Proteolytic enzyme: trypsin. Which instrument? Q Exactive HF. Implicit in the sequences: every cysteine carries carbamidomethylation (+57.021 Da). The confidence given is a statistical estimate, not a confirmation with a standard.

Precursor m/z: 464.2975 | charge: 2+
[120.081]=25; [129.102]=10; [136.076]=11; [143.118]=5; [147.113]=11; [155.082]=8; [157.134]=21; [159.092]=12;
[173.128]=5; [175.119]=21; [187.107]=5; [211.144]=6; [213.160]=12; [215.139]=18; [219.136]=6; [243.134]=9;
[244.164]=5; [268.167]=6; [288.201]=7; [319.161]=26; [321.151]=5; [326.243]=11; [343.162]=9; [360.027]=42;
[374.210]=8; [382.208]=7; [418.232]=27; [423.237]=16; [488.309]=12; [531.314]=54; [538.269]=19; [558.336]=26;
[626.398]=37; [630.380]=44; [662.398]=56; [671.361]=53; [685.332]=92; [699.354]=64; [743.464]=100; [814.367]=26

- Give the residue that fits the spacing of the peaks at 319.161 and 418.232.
  Subtraction gives 99.071, which matches the residue mass of valine (V) (99.068).

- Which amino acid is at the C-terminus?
  It is lysine (K).

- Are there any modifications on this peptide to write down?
  No modification to report.

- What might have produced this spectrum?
  #1 ALLVLVGDK, 99%

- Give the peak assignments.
  147.113 is y1, 319.161 is y3, 418.232 is y4, 531.314 is y5, 630.380 is y6, 743.464 is y7, 129.102 is y1-H2O, 157.134 is a2, 326.243 is internal LLV